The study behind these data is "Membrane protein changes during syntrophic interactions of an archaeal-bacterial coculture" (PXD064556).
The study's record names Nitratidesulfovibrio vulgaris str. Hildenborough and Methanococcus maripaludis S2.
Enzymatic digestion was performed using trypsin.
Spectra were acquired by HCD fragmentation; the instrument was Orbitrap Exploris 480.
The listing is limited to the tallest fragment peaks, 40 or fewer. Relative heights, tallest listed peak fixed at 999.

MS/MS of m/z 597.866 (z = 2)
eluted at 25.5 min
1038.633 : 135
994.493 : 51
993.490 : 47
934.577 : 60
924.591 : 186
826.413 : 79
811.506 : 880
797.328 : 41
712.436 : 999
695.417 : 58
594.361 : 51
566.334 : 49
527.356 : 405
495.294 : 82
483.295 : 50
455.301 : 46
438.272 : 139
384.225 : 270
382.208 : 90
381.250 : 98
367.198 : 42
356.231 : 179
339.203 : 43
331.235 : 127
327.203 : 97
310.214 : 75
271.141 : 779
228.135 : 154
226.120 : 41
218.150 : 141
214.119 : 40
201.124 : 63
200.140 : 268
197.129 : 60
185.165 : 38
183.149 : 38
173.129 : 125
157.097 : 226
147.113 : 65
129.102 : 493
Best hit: GVNLNPVAVIAK
Probability correct: 99%
Monoisotopic mass: 1193.7132 Da; Intensity explained: 62%; Bonds covered: 6 of 11; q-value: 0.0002; Protein: 5'-deoxyadenosine deaminase (dadD, Q6LX61); Precursor neutral mass: 1193.717 Da; Order not fixed by the main ion series: G1-V2, N5-V9
Ions assigned:
| m/z | ion |
|---|---|
| 129.102 | a2 |
| 147.113 | y1 |
| 157.097 | b2 |
| 197.129 | int. PV |
| 200.140 | y2-H2O |
| 201.124 | y2-NH3 |
| 214.119 | int. VN |
| 218.150 | y2 |
| 228.135 | int. NL |
| 271.141 | b3 |
| 327.203 | int. VNL |
| 331.235 | y3 |
| 356.231 | a4 |
| 367.198 | b4-NH3 |
| 382.208 | int. NPVA |
| 384.225 | b4 |
| 811.506 | y8 |
| 924.591 | y9 |
| 1038.633 | y10 |